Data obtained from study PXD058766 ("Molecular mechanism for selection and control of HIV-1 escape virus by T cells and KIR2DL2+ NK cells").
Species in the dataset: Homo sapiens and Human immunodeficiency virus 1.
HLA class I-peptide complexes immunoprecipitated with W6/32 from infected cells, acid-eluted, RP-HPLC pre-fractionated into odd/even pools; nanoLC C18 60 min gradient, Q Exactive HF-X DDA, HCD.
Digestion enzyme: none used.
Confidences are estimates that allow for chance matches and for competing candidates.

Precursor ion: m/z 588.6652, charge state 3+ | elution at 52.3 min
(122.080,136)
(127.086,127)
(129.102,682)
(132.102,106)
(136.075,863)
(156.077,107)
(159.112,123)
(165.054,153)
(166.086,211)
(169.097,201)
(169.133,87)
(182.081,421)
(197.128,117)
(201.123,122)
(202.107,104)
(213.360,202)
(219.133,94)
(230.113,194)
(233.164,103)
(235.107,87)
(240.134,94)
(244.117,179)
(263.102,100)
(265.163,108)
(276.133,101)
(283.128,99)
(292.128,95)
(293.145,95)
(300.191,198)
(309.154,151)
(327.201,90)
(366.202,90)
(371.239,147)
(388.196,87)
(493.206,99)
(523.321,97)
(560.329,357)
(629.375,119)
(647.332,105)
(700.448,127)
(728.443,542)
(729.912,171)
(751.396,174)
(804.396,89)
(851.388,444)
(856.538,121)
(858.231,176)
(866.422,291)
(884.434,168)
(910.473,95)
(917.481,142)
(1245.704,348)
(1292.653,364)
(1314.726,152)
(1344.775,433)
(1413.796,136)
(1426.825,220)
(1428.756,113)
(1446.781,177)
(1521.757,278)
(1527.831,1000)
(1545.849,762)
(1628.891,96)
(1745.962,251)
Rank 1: VPLRYVKFQNVNSVT
Est. probability: 99%
Monoisotopic mass: 1762.9730 Da; Precursor mass error: +0.4 ppm; Intensity explained: 36%; Backbone bonds with an ion: 8 of 14; Protein match: Thioredoxin-like protein 1 (TXNL1, O43396); Organism: Homo sapiens; Precursor neutral mass: 1762.974 Da; Residues the ladder does not order: V1-P2, L3-Y5, F8-N10, V14-T15
Fragment matches:
(122.080,136) [?]
(127.086,127) [?]
(129.102,682) [?]
(132.102,106) [?]
(136.075,863) [imm(Y)]
(156.077,107) [?]
(159.112,123) [?]
(165.054,153) [?]
(166.086,211) [?]
(169.097,201) [?]
(169.133,87) [a2]
(182.081,421) [?]
(197.128,117) [b2]
(201.123,122) [y2-H2O]
(202.107,104) [?]
(213.360,202) [?]
(219.133,94) [y2]
(230.113,194) [?]
(233.164,103) [?]
(235.107,87) [?]
(240.134,94) [?]
(244.117,179) [?]
(263.102,100) [?]
(265.163,108) [?]
(276.133,101) [?]
(283.128,99) [?]
(292.128,95) [?]
(293.145,95) [?]
(300.191,198) [?]
(309.154,151) [?]
(327.201,90) [?]
(366.202,90) [?]
(371.239,147) [?]
(388.196,87) [?]
(493.206,99) [?]
(523.321,97) [?]
(560.329,357) [?]
(629.375,119) [b5]
(647.332,105) [?]
(700.448,127) [a6]
(728.443,542) [b6]
(729.912,171) [b12++]
(751.396,174) [?]
(804.396,89) [?]
(851.388,444) [?]
(856.538,121) [b7]
(858.231,176) [?]
(866.422,291) [?]
(884.434,168) [?]
(910.473,95) [?]
(917.481,142) [?]
(1245.704,348) [b10]
(1292.653,364) [?]
(1314.726,152) [?]
(1344.775,433) [b11]
(1413.796,136) [?]
(1426.825,220) [?]
(1428.756,113) [?]
(1446.781,177) [?]
(1521.757,278) [?]
(1527.831,1000) [b13-H2O]
(1545.849,762) [b13]
(1628.891,96) [?]
(1745.962,251) [?]